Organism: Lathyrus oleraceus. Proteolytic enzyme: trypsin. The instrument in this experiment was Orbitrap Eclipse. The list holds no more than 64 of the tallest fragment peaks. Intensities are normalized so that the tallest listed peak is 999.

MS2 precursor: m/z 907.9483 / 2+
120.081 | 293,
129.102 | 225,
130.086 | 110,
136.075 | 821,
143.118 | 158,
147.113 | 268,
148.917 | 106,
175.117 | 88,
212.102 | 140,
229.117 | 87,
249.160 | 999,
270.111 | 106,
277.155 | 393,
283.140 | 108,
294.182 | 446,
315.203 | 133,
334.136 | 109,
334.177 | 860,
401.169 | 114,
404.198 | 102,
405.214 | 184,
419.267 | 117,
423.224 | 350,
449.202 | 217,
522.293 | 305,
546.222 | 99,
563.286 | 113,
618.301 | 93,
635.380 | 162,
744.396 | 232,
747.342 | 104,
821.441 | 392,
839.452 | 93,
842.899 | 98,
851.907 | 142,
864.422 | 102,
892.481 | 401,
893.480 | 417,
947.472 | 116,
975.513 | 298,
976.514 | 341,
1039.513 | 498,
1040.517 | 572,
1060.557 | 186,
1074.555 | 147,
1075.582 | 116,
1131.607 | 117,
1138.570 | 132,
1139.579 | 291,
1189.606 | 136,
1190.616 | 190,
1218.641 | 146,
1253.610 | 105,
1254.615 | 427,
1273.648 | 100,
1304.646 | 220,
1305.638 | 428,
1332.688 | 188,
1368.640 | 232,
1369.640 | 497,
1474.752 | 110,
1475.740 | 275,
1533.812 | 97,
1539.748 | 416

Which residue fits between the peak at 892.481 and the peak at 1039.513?
Subtraction gives 147.032, which matches the residue mass of methionine (M) with oxidation (147.035).

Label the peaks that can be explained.
y1 147.11, y2 294.18, y3 423.22, y4 522.29, y5 635.38, y7 821.44, y8 892.48, y9 1039.51, y11 1253.61, y12 1368.64, b2 277.16, b3 334.18, y1-18 129.10, y1-17 130.09, y3-18 405.21, y9-64 975.51, y11-64 1189.61, y11-18^2 618.30, y12-64 1304.65, y14-64 1474.75, y15-17^2 842.90, a2 249.16, internal LD 229.12, internal GLDD 401.17, internal YGLD 449.20, immonium F 120.08, immonium Y 136.08, y8 isotope 893.48, y9-64 isotope 976.51, y9 isotope 1040.52, y11-64 isotope 1190.62

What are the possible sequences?
IYGLDDVM[Oxidation]AGELVEFK
Confidence in the match: firm
Not ruled out: n/a